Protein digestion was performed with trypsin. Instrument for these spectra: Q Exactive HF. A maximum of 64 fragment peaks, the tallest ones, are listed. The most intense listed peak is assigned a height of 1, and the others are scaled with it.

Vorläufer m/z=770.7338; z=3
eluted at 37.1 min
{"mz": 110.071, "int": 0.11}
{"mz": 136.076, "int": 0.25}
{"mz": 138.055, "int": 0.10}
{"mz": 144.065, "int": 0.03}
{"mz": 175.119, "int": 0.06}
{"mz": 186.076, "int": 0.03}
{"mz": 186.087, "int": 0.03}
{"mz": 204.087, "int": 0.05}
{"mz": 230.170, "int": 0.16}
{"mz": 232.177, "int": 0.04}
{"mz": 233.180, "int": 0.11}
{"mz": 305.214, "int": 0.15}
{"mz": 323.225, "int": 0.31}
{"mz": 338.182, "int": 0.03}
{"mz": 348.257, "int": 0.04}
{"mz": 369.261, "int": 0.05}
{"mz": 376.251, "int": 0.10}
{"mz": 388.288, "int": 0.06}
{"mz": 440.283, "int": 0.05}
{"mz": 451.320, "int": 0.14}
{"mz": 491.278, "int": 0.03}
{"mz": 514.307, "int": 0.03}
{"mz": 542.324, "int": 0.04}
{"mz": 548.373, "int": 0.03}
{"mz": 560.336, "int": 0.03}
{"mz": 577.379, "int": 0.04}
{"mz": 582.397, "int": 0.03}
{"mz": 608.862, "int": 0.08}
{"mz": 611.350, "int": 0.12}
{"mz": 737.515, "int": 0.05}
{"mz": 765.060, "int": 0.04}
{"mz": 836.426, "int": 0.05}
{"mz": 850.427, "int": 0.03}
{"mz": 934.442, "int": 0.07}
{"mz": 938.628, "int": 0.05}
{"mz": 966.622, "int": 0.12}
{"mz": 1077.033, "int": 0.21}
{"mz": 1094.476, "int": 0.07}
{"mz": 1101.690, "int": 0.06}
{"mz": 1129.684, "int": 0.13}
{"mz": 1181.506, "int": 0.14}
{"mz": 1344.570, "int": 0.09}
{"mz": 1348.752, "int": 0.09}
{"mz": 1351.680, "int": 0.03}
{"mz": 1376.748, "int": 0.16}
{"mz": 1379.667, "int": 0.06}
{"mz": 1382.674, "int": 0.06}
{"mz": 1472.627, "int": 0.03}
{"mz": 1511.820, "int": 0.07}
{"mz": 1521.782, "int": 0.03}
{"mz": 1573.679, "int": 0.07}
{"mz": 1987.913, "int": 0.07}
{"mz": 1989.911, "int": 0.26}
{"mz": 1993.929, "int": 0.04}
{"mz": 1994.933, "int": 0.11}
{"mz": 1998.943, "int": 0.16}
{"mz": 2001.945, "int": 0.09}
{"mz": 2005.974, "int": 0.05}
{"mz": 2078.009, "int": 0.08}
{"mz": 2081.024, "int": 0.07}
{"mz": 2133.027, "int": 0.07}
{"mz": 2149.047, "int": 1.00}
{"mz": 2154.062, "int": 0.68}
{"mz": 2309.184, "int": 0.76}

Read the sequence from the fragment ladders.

Taking the precursor at m/z 770.7338 with its charge of 3+, we get a neutral mass of 2309.180 Da.

From a start of water plus a proton (19.018), the y ions read from the C-terminal end:
y1 451.320: +432.302 = K(+304.21)
y2 611.350: +160.030 = C(+57.02)
y4 934.442: +323.092 = a gap, perhaps C(+57.02) + Y
y5 1094.476: +160.034 = C(+57.02)
y6 1181.506: +87.030 = S
y7 1344.570: +163.064 = Y
y8 1472.627: +128.057 = Q
y9 1573.679: +101.052 = T
The gap from the last y ion to the whole peptide (MH+) is 736.51, which corresponds to K(+304.21) with the terminal +304.21

b series | from N-terminus | start H+ (1.007):
b1 737.515: +736.508 = K(+304.21) with the terminal +304.21
b3 966.622: +229.107 = a gap, perhaps Q + T
b4 1129.684: +163.062 = Y
b6 1376.748: +247.064 = a gap, perhaps C(+57.02) + S

These steps get as far as [+304.2071]-K[+304.2071]TQYSC[+57.0215]<gap 323.092>C[+57.0215]K[+304.2071], leaving the gaps open.

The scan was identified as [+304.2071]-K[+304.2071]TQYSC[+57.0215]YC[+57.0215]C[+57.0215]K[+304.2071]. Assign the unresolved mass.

The gap of 323.092 is YC[+57.0215], calculated 323.094.
Calculated mass 2309.179 Da; observed 2309.180 Da.

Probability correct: 99%
Fragment assignments: 451.320 is y1, 611.350 is y2, 934.442 is y4, 1094.476 is y5, 1181.506 is y6, 1344.570 is y7, 1472.627 is y8, 1573.679 is y9, 737.515 is b1, 369.261 is b1++, 966.622 is b3, 1129.684 is b4, 608.862 is b5++, 1376.748 is b6, 850.427 is b8++, 938.628 is a3, 1101.690 is a4, 1348.752 is a6, 765.060 is parent-NH3+++, 136.076 is Imm-Y, 305.214 is cleaved tag